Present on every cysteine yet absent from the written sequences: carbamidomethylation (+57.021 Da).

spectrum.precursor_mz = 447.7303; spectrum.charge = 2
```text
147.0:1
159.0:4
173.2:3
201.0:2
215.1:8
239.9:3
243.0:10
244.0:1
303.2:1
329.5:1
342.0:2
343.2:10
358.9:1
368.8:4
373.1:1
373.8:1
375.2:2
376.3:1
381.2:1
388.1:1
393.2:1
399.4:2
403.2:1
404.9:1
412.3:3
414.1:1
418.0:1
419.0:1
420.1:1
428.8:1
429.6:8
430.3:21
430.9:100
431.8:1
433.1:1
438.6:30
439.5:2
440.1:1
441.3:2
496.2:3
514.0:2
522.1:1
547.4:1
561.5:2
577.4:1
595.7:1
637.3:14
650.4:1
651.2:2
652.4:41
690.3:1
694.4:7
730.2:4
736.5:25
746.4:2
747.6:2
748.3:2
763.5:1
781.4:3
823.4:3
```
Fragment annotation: 159.0 (b2) | 239.9 (b3-H2O) | 368.8 (y6^2) | 412.3 (y7^2) | 438.6 (parent-H2O^2) | 637.3 (y5) | 730.2 (b7-H2O) | 736.5 (y6) | 823.4 (y7)
Best hit: ASVDEFVK (0.99)
Formula: C40H63N9O14; Calculated monoisotopic mass: 893.4494 Da; Cleavages seen: 3 of 7; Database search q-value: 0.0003

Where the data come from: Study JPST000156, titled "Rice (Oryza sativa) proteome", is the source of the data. Sample origin: Oryza sativa. Shotgun proteogenomics of undifferentiated cultured rice cells to build a proteome database that maps peptides to the rice genome and finds novel gene features. Tryptic digests were analysed unfractionated or after strong cation exchange or isoelectric focusing fractionation. Experimental condition: material: undifferentiated cultured cells; extract: tryptic digest; fraction: IEF fraction 1. Digestion of the proteins employed trypsin. The mass spectrometer used for acquisition was LTQ Orbitrap. MS2 resolution: low (0.5 m/z tolerance).